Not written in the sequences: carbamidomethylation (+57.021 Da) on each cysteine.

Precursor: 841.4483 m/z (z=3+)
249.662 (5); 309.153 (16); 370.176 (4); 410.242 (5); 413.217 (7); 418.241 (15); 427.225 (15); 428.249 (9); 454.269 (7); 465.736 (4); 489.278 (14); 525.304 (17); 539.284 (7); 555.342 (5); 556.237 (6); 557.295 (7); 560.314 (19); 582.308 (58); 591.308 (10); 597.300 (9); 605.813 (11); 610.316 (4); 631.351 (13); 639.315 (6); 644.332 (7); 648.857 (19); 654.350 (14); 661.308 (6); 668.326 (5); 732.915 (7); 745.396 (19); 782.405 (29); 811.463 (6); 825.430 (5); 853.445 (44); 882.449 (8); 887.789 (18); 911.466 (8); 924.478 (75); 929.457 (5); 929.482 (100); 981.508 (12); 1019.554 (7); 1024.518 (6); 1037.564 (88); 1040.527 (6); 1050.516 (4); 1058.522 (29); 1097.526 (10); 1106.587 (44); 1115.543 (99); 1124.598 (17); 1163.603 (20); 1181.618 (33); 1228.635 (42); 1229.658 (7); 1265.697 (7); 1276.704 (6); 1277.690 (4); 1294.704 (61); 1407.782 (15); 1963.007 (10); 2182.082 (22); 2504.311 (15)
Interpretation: APATAIEQAALSGLLGESPNAAAAATR
How sure: 0.95
Precursor mass error: +3.7 ppm
Share of listed intensity explained: 73%
Bond coverage: 17 of 26
Observed mass: 2521.323 Da
Order not shown by the fragments: A1-I6, S18-P19, A24-R27
Peaks accounted for:
| m/z | ion |
|---|---|
| 929.482 | y10 |
| 1115.543 | y12 |
| 1037.564 | b11 |
| 924.478 | b10 |
| 1294.704 | b14 |
| 853.445 | b9 |
| 1106.587 | b12-H2O |
| 1228.635 | y13 |
| 1181.618 | b13 |
| 1058.522 | y11 |
| 782.405 | b8 |
| 1163.603 | b13-H2O |
| 745.396 | y8 |
| 560.314 | y6 |
| 1124.598 | b12 |
| 525.304 | b6 |
| 1407.782 | b15 |
| 418.241 | y4 |
| 489.278 | y5 |
| 654.350 | b7 |
| 631.351 | y7 |
| 605.813 | y13-H2O++ |
| 1963.007 | b21 |
| 1097.526 | y12-H2O |
| 911.466 | y10-H2O |
| 1019.554 | b11-H2O |
| 454.269 | int PATAI |
| 413.217 | y9-NH3++ |
| 1276.704 | b14-H2O |
| 825.430 | y9-NH3 |
| 370.176 | int SPNA |

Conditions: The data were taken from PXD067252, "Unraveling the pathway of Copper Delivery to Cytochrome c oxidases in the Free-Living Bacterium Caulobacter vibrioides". This one is from Caulobacter vibrioides NA1000. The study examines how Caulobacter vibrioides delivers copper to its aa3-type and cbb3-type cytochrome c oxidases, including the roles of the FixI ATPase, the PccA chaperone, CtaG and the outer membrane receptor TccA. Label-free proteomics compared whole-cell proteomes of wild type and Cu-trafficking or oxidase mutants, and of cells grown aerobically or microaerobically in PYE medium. Conditions of this sample: strain: NA1000; material: whole cells. Cleaved with trypsin. Acquisition was done on timsTOF Pro.